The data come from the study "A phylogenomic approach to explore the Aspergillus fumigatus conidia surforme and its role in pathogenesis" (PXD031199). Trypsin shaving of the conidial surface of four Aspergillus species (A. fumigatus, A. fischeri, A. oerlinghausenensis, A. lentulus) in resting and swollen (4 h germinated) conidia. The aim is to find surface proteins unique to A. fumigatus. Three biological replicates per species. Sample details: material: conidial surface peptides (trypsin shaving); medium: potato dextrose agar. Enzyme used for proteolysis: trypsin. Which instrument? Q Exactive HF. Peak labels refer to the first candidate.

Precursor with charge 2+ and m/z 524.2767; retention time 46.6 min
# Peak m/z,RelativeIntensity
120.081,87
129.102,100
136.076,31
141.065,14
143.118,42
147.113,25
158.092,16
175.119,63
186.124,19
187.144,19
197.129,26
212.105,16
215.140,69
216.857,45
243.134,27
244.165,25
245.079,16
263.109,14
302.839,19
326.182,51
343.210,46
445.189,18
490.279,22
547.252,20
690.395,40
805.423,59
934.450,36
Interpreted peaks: 175.119 [y1], 343.210 [y3], 490.279 [y4], 690.395 [y6], 805.423 [y7], 243.134 [b2], 445.189 [b4], 158.092 [y1-NH3], 326.182 [y3-NH3], 215.140 [a2], 245.079 [int. ED], 120.081 [imm(F)]
Peptide call: LEDSLFPAR (prob. 50%); alternatively IEDSLFPAR (prob. 50%)
Measured neutral mass: 1046.539 Da